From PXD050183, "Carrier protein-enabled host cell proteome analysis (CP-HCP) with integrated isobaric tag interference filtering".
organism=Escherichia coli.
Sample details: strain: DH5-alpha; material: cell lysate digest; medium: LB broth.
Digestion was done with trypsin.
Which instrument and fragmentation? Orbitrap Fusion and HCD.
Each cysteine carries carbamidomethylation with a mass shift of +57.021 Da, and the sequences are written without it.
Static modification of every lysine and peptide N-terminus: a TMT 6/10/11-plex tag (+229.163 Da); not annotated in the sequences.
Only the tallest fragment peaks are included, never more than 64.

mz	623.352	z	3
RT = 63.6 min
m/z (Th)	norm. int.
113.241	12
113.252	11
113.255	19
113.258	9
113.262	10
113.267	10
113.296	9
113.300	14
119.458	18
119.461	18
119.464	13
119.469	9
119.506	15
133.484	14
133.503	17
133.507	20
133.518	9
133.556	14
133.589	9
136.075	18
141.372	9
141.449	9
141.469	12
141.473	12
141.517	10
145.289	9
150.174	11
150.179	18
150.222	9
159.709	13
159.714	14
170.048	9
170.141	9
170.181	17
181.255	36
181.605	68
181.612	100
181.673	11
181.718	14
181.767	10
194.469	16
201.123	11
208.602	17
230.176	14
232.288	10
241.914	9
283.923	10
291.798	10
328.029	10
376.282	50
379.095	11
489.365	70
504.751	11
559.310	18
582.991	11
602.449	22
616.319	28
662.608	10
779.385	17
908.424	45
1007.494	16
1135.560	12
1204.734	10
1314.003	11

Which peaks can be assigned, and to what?
| m/z | ion |
|---|---|
| 376.282 | y1 |
| 489.365 | y2 |
| 602.449 | y3 |
| 616.319 | b3 |
| 779.385 | b4 |
| 908.424 | b5 |
| 1007.494 | b6 |
| 1135.560 | b7 |
| 136.075 | imm. Y |

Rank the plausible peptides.
#1 EQEYEVQMILK - 99%

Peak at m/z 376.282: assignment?
m/z 376.282 represents y1, namely the last residue (K), charge 1+.